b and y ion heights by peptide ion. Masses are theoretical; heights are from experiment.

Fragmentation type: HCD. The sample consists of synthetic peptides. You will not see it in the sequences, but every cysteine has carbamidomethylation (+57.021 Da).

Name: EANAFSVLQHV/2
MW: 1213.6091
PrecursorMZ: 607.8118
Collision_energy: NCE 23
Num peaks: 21
201.087 90 b2
255.145 160 y2
315.130 160 b3
383.204 110 y3
386.167 200 b4
415.232 20 y7^2+
450.751 10 y8^2+
496.288 360 y4
507.772 90 y9^2+
533.235 100 b5
543.291 10 y10^2+
549.272 30 b10^2+
595.356 230 y5
620.267 20 b6
682.388 999 y6
719.336 20 b7
829.457 809 y7
832.420 10 b8
900.494 220 y8
1014.537 210 y9
1097.537 10 b10

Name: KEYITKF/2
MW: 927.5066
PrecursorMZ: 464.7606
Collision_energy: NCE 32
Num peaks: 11
166.086 999 y1
258.145 350 b2
294.181 800 y2
395.229 800 y3
421.208 300 b3
508.313 250 y4
534.292 500 b4
635.340 450 b5
671.376 550 y5
763.435 300 b6
800.419 450 y6

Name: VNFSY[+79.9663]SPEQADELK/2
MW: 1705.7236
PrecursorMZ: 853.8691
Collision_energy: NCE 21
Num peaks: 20
214.119 420 b2
260.197 60 y2
361.187 280 b3
389.239 40 y3
448.219 140 b4
504.266 40 y4
575.304 130 y5
691.249 220 b5
703.362 60 y6
747.313 999 y12^2+
778.281 160 b6
804.335 160 y13^2+
832.405 500 y7
929.457 470 y8
1004.376 40 b8
1016.490 699 y9
1203.472 40 b10
1259.519 270 y10
1346.551 380 y11
1493.620 160 y12

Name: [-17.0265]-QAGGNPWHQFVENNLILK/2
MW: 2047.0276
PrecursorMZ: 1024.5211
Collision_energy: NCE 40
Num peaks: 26
147.113 549 y1
183.076 70 b2
240.098 60 b3
260.197 549 y2
297.119 180 b4
373.281 140 y3
411.162 999 b5
480.210 100 b9^2+
486.365 60 y4
508.215 220 b6
553.744 80 b10^2+
600.408 40 y5
603.278 30 b11^2+
694.294 100 b7
714.451 30 y6
781.842 40 b14^2+
831.353 420 b8
843.493 30 y7
959.412 599 b9
1106.480 490 b10
1205.549 350 b11
1334.591 230 b12
1354.748 40 y11
1448.634 110 b13
1562.677 180 b14
1675.761 30 b15

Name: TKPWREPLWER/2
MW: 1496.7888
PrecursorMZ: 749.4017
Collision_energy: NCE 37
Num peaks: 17
175.119 999 y1
230.150 150 b2
304.162 110 y2
490.241 70 y3
493.264 50 y7^2+
586.304 50 y8^2+
603.325 50 y4
634.830 609 y9^2+
669.383 120 b5
698.878 110 y10^2+
700.378 779 y5
798.426 130 b6
829.420 340 y6
1008.562 100 b8
1194.642 60 b9
1268.653 60 y9
1323.684 210 b10

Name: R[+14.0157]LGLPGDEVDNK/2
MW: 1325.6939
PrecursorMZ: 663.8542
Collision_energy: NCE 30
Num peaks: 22
147.113 200 y1
261.156 769 y2
284.208 40 b2
341.230 20 b3
362.211 20 b7^2+
376.183 300 y3
426.732 60 b8^2+
454.314 579 b4
475.251 120 y4
476.267 30 b9^2+
533.780 10 b10^2+
551.366 20 b5
604.294 160 y5
608.388 50 b6
723.415 579 b7
852.457 659 b8
873.395 150 y8
951.526 440 b9
1043.500 20 y10
1066.553 999 b10
1156.584 20 y11
1180.596 230 b11

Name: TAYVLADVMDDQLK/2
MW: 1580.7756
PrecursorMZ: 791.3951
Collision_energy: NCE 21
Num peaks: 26
147.113 87 y1
173.092 109 b2
260.197 54 y2
336.155 630 b3
388.255 33 y3
435.224 554 b4
503.282 119 y4
548.308 348 b5
574.287 43 y10^2+
618.309 206 y5
619.345 239 b6
623.821 43 y11^2+
705.353 369 y12^2+
734.372 130 b7
749.350 434 y6
833.440 152 b8
848.418 206 y7
963.445 630 y8
1034.482 999 y9
1079.508 22 b10
1147.566 825 y10
1194.535 11 b11
1246.635 261 y11
1322.593 22 b12
1409.698 65 y12
1435.677 43 b13

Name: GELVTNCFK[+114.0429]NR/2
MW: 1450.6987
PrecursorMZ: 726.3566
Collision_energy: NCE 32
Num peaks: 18
175.119 60 y1
187.071 240 b2
289.162 90 y2
300.155 420 b3
399.224 40 b4
419.703 20 y5^2+
476.725 20 y6^2+
500.271 20 b5
527.248 40 y7^2+
531.300 90 y3
576.783 20 y8^2+
633.325 20 y9^2+
678.368 140 y4
838.399 220 y5
952.442 360 y6
1053.489 999 y7
1152.558 230 y8
1265.642 20 y9

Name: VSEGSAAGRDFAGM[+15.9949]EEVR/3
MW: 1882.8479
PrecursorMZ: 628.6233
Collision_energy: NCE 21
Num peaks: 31
187.108 310 b2
274.187 30 y2
316.150 40 b3
368.668 40 y6^2+
373.172 40 b4
404.187 30 y7^2+
408.204 10 b9^2+
460.204 30 b5
465.717 20 b10^2+
531.241 40 b6
532.273 20 y4
539.252 50 b11^2+
574.770 70 b12^2+
602.278 30 b7
603.281 20 b13^2+
613.285 10 y10^2+
641.796 270 y11^2+
676.799 10 b14^2+
677.314 340 y12^2+
679.308 20 y5
712.833 280 y13^2+
736.329 120 y6
756.349 240 y14^2+
784.860 799 y15^2+
805.841 30 b16^2+
807.367 50 y7
849.381 999 y16^2+
892.897 759 y17^2+
954.435 10 y8
1077.496 20 b11
1148.533 20 b12